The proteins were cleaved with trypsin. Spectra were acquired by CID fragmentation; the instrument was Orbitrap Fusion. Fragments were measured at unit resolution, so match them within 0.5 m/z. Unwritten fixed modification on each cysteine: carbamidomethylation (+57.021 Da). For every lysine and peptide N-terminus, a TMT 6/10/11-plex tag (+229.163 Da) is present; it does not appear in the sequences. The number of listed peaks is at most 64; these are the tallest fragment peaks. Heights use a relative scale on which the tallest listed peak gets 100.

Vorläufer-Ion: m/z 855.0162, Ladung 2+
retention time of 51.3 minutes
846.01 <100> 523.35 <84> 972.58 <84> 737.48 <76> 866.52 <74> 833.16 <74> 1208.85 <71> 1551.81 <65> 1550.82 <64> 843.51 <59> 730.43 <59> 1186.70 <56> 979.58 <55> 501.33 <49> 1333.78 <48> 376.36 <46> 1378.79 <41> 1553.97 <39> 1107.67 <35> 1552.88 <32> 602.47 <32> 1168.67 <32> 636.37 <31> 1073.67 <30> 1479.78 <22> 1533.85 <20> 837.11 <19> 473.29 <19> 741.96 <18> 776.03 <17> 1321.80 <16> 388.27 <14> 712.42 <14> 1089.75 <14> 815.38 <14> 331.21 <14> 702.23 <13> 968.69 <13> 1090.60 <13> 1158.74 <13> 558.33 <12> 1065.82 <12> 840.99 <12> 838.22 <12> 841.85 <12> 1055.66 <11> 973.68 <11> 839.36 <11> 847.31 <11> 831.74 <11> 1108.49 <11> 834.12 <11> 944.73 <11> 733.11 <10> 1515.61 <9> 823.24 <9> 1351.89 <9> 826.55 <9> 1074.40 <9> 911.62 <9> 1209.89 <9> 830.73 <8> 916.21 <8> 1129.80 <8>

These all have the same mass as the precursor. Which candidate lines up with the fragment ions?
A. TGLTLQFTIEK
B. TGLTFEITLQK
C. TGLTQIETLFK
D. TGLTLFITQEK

It is C, TGLTQIETLFK.

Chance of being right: 99%
Matched peaks: [(376.36, "y1"), (523.35, "y2"), (636.37, "y3"), (737.48, "y4"), (866.52, "y5"), (979.58, "y6"), (1107.67, "y7"), (1208.85, "y8"), (1321.80, "y9"), (1378.79, "y10"), (331.21, "b1"), (388.27, "b2"), (501.33, "b3"), (602.47, "b4"), (730.43, "b5"), (843.51, "b6"), (972.58, "b7"), (1073.67, "b8"), (1186.70, "b9"), (1333.78, "b10"), (1089.75, "y7-H2O"), (712.42, "b5-H2O"), (826.55, "b6-NH3"), (1055.66, "b8-H2O"), (1168.67, "b9-H2O"), (473.29, "a3"), (1158.74, "a9"), (846.01, "p-H2O++"), (973.68, "b7 isotope"), (1108.49, "y7 isotope"), (1209.89, "y8 isotope")]